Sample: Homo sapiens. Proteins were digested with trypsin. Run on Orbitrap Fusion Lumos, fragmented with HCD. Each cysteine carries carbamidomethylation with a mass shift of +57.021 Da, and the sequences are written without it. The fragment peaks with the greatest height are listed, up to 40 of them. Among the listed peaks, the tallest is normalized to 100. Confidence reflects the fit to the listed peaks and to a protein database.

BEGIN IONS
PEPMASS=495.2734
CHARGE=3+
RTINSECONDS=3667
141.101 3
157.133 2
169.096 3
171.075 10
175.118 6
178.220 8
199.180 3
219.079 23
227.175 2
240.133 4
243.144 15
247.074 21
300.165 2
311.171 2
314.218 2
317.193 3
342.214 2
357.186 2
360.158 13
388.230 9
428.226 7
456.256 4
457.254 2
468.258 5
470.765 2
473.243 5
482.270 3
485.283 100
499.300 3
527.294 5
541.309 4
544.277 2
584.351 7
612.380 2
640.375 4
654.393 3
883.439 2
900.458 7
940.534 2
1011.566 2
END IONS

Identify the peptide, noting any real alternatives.
DMLLANK[+114.0429]VPAAAR - 99%

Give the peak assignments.
485.283 → y5
219.079 → a2
247.074 → b2
243.144 → y5(2+)
360.158 → b3
388.230 → y4
584.351 → y6
428.226 → internal ANK[+114.0429]
900.458 → b7
175.118 → y1
468.258 → y5-NH3
527.294 → internal ANK[+114.0429]V
473.243 → b4
456.256 → internal NK[+114.0429]V
240.133 → internal PAA
541.309 → internal LANK[+114.0429]
317.193 → y3
199.180 → internal LL-CO
169.096 → internal PA
141.101 → internal PA-CO
227.175 → internal LL
357.186 → internal NK[+114.0429]
342.214 → internal K[+114.0429]V
470.765 → y8(2+)
883.439 → b7-NH3
940.534 → y8
311.171 → internal PAAA
1011.566 → y9
544.277 → b5
314.218 → internal K[+114.0429]V-CO
300.165 → y3-NH3

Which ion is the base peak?
The ion y5 gives the peak at m/z 485.283; it corresponds to the last 5 residues (PAAAR), charge 1+.

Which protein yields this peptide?
Putative ribosomal protein uL10-like (RPLP0P6, Q8NHW5), residues 100 to 112 (shared; other genes: 1).

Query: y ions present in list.
y1, y3, y4, y5, y6, y8 and y9.